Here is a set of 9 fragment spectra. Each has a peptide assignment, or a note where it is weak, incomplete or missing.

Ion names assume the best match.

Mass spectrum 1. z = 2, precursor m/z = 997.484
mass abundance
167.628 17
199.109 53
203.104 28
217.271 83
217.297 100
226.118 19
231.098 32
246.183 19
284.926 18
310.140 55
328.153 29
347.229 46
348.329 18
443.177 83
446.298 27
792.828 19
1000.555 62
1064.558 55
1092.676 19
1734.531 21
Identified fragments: a2 at 203.104 | b2 at 231.098 | y2 at 246.183 | b3-H2O at 310.140 | b3 at 328.153 | y3 at 347.229 | int. PTED at 443.177 | y4 at 446.298 | y10 at 1064.558
Top hit: TEPTEDSGISLEM[+15.9949]AAVTVK
Confidence: 90%
Alternative assignments: none

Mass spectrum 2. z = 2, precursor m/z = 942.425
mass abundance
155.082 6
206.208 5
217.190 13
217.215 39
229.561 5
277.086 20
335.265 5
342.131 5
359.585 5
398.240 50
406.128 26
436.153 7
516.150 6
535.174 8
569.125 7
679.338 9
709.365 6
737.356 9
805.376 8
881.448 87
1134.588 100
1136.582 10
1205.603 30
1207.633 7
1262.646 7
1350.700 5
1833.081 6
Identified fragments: int. PG at 155.082 | b2 at 277.086 | b3-CH4SO at 342.131 | y4 at 398.240 | b3 at 406.128 | b4 at 535.174 | y10 at 881.448 | y13 at 1134.588 | y15 at 1262.646
Top hit: M[+15.9949]EEESGAPGVPSGNGAPGPK
Confidence: 90%
Alternative assignments: none

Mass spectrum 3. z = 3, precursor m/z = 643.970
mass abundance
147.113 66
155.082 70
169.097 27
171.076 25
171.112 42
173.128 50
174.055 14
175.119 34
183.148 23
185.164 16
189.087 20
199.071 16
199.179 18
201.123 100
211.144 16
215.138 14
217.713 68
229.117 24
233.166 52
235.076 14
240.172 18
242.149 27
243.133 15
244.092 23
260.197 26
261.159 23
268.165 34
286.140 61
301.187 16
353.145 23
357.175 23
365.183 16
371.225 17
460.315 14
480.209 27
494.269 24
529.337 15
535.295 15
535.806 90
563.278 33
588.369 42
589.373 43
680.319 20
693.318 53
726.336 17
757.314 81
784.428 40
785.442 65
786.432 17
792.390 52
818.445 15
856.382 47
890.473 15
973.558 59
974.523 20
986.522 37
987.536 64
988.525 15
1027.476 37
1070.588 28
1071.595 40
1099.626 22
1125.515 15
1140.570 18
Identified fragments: y1 at 147.113 | b2 at 171.112 | y2-NH3 at 201.123 | b3 at 286.140 | y3-CH4SO at 301.187 | int. DIQ at 357.175 | y3 at 365.183 | y4 at 480.209 | y6-CH4SO at 693.318 | y6 at 757.314 | y7 at 856.382 | y10-CH4SO at 1125.515
Top hit: GIDIQDVSM[+15.9949]VVNYDM[+15.9949]AK
Confidence: 90%
Alternative assignments: none

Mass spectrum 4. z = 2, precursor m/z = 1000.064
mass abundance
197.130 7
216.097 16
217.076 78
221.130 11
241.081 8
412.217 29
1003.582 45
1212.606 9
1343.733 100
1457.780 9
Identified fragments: b2 at 216.097 | b4-H2O at 412.217 | y9 at 1003.582 | y12 at 1343.733
Top hit: SQLTIIPQDPILFSGTLR
Confidence: 60%
Alternative assignments: none

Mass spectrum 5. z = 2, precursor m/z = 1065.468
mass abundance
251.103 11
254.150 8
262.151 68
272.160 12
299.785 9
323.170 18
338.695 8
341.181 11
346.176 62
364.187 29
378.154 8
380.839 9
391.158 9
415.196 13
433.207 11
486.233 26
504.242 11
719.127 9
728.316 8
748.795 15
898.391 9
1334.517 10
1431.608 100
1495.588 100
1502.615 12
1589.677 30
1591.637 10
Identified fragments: int. SY at 251.103 | int. LSA-H2O at 254.150 | y2 at 262.151 | int. LSA at 272.160 | b3-H2O at 346.176 | b3 at 364.187 | y6 at 728.316 | y8-CH4SO at 898.391 | y13-CH4SO at 1431.608 | y13 at 1495.588 | y15-CH4SO at 1589.677
Top hit: LSYLSAPGSEYSM[+15.9949]YSTDSR
Confidence: 60%
Alternative assignments: none

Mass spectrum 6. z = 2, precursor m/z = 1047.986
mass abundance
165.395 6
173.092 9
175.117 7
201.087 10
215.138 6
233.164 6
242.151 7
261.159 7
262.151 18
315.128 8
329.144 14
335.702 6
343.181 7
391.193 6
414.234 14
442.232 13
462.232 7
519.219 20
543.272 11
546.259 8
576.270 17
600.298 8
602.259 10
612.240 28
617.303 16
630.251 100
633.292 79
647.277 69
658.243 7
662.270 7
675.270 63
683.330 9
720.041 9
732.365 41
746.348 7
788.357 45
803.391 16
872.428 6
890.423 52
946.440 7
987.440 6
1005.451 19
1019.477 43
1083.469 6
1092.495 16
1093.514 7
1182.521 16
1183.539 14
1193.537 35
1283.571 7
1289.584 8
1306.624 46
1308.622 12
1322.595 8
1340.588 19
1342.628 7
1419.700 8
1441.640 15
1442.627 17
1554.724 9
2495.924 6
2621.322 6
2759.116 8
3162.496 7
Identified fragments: y1 at 175.117 | b2 at 242.151 | y3 at 391.193 | y4 at 462.232 | y5 at 576.270 | b7 at 788.357 | y11-H2O at 1289.584
Top hit: QLESAQMDSNRKMNASER
Confidence: 90%
Alternative assignments: none

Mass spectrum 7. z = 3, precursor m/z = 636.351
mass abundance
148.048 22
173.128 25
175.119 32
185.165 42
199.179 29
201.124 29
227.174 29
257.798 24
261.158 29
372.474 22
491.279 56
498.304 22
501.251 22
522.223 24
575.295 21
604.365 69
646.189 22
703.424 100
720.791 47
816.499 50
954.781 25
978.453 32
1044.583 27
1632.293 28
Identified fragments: y5 at 491.279 | b4 at 522.223 | y6 at 604.365 | y7 at 703.424 | b8 at 978.453
Top hit: YDKDEVDLLIVIGSSLK
Confidence: 90%
Alternative assignments: none

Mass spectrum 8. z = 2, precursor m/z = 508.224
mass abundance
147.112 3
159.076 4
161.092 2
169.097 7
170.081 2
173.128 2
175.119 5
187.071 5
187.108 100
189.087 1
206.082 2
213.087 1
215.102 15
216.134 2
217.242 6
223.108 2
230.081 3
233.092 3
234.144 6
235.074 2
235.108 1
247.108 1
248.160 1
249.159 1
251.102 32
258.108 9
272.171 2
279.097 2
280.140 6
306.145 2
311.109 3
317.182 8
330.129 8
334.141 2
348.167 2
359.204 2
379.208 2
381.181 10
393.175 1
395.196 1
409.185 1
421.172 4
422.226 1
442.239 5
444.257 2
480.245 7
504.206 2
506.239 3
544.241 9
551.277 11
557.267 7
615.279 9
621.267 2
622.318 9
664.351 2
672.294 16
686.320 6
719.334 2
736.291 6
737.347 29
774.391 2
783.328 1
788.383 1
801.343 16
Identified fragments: y1 at 147.112 | int. DA-CO at 159.076 | int. DA at 187.071 | a2 at 187.108 | b2 at 215.102 | y2-H2O at 216.134 | y2 at 234.144 | int. M[+15.9949]S at 235.074 | int. AY at 235.108 | int. DAA at 258.108 | int. AAY at 306.145 | y3-CH4SO at 317.182 | b3 at 330.129 | y3 at 381.181 | int. DAAY at 421.172 | y4-CH4SO at 480.245 | y4 at 544.241 | y5 at 615.279 | y6-CH4SO at 622.318 | y6 at 686.320 | y7-CH4SO at 737.347 | y7-H2O at 783.328 | y7 at 801.343
Top hit: DVDAAYM[+15.9949]SK
Confidence: 99%
Alternative assignments: none

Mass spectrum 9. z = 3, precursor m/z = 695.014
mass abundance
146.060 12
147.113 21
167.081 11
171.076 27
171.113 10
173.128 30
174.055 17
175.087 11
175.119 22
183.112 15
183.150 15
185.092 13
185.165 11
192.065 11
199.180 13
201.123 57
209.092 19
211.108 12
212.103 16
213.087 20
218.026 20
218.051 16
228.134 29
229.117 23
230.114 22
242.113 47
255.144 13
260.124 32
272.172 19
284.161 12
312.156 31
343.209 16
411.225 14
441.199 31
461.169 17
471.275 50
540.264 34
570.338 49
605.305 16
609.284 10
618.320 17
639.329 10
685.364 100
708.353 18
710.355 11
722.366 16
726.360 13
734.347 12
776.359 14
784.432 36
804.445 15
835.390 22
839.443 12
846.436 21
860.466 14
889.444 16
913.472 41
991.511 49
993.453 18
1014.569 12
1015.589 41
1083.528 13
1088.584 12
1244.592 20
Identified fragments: y1 at 175.119 | y2-NH3 at 255.144 | y2 at 272.172 | a3 at 284.161 | b3 at 312.156 | y3 at 343.209 | b4 at 411.225 | int. PDVE at 441.199 | int. PSM[+15.9949]E at 461.169 | y4 at 471.275 | b5 at 540.264 | y5 at 570.338 | b6 at 639.329 | y6 at 685.364 | b7-H2O at 708.353 | b7 at 726.360 | y7 at 784.432 | b8 at 839.443 | y8 at 913.472 | y11 at 1244.592
Top hit: VPDVEVSLPSM[+15.9949]EVDVQAPR
Confidence: 99%
Alternative assignments: none

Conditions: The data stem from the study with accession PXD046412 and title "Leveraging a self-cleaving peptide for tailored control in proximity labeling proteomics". Organism(s): Homo sapiens. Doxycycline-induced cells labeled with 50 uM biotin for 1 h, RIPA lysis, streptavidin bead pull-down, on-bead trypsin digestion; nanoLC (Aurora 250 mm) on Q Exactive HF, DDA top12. Peptides were generated by digestion with trypsin. MS/MS acquired on Q Exactive HF. Where isotope peaks gave a fragment's charge, it was converted to its singly charged m/z.